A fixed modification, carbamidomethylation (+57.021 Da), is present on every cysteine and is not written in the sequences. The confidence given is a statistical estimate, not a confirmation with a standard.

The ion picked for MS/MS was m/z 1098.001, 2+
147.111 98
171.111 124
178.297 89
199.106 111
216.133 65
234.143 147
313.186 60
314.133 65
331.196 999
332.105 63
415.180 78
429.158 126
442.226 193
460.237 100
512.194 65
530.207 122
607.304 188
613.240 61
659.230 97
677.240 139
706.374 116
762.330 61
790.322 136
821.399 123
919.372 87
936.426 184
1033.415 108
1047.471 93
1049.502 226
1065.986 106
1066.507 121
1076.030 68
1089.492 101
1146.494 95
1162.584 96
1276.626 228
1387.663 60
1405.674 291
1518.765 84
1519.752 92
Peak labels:
147.11 → y1
234.14 → y2
331.20 → y3
460.24 → y4
607.30 → y5
706.37 → y6
821.40 → y7
936.43 → y8
1049.50 → y9
1162.58 → y10
1276.63 → y11
1405.67 → y12
1518.77 → y13
1047.47 → y18++
199.11 → b2
415.18 → b4
530.21 → b5
677.24 → b6
790.32 → b7
919.37 → b8
1033.42 → b9
1146.49 → b10
216.13 → y2-H2O
313.19 → y3-H2O
442.23 → y4-H2O
1387.66 → y12-H2O
512.19 → b5-H2O
613.24 → b6-CH4SO
659.23 → b6-H2O
171.11 → a2
762.33 → a7
1089.49 → precursor-NH3++
314.13 → internal PTD
332.11 → internal TDD
429.16 → internal PTDD
Best match: TPTDDM(+15.99)IENLLDDVFEPSK (near certain)
PTMs: oxidation on M6
Formula: C94H147N21O37S
Calculated mass: 2193.9987 Da
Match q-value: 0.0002
Precursor neutral mass: 2193.987 Da

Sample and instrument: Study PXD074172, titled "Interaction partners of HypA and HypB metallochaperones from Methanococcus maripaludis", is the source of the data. Taxon: Methanococcus maripaludis. Sample conditions: material: Strep-Tactin affinity-purified protein complexes. Peptides were generated by digestion with trypsin. Spectrometer: Orbitrap Fusion Lumos.